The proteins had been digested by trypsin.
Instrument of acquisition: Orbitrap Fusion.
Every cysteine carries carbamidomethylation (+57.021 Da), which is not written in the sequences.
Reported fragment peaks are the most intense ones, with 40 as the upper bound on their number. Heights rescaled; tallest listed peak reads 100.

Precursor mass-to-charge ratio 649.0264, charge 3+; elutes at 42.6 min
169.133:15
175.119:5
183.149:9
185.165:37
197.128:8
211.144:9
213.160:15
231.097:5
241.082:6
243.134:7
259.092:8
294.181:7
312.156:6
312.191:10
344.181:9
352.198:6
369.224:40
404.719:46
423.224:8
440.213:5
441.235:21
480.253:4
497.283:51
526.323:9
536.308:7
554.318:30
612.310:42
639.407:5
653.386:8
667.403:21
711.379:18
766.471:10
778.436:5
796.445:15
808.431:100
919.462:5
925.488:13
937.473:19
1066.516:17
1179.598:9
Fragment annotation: [(175.119, "y1 +R"), (369.224, "y3 +PP"), (497.283, "y4 +Q"), (612.310, "y5 +D"), (711.379, "y6 +V"), (808.431, "y7 +P"), (404.719, "y7 2+"), (937.473, "y8 +E"), (1066.516, "y9 +E"), (1179.598, "y10 +L"), (213.160, "b2 +VL"), (653.386, "b6"), (766.471, "b7 +L"), (352.198, "y3-NH3"), (480.253, "y4-NH3"), (919.462, "y8-H2O"), (185.165, "a2"), (169.133, "PV-CO internal"), (183.149, "LP-CO internal"), (197.128, "PV internal"), (211.144, "LP internal"), (231.097, "TE internal"), (241.082, "EE-H2O internal"), (243.134, "EL internal"), (259.092, "EE internal"), (294.181, "PLT-H2O internal"), (312.156, "PVD internal"), (312.191, "PLT internal"), (344.181, "LTE internal"), (440.213, "PVDQ internal"), (441.235, "PLTE internal"), (554.318, "PLTEL internal"), (667.403, "PLTELL internal")]
Best match: VLPLTELLEEPVDQPPR
Confidence: 99%
Mods: none
Chemical formula: C88H145N21O28
Theoretical neutral mass: 1944.0568 Da
Precursor error: +0.3 ppm
Explained intensity: 91%
Backbone bonds with an ion: 11 of 16
Neutral mass: 1944.057 Da
Residues whose order the peaks leave open: V1-L2, P3-E6